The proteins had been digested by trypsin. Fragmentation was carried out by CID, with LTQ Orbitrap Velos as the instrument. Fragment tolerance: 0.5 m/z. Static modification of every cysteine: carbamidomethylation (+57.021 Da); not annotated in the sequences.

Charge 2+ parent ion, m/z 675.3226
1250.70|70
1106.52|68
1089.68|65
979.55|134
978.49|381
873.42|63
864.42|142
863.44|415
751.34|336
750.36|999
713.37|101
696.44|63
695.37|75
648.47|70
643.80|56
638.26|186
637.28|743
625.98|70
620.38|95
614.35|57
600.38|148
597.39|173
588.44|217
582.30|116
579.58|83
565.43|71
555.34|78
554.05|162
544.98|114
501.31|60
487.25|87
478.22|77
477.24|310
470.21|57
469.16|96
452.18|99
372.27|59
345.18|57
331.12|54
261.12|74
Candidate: VGSQDILCSENK 0.99
Modified residues: only the fixed ones
Formula: C54H92N16O22S
Calculated mass: 1348.6293 Da
Precursor error: +1.0 ppm
Share of listed intensity explained: 84%
Bond coverage: 9 of 11
Specificity: one end was not made by the enzyme
Assignments: y2 at 261.12, b5-H2O at 469.16, y4 at 477.24, y4 13C at 478.22, b5 at 487.25, y9-H2O 2+ at 544.98, y9 2+ at 554.05, b6-H2O at 582.30, y10-H2O 2+ at 588.44, y10 2+ at 597.39, b6 at 600.38, y11 2+ at 625.98, y5 at 637.28, y5 13C at 638.26, b7-H2O at 695.37, b7 at 713.37, y6 at 750.36, y6 13C at 751.34, y7 at 863.44, y7 13C at 864.42, b8 at 873.42, y8 at 978.49, y8 13C at 979.55, y9 at 1106.52, y11 at 1250.70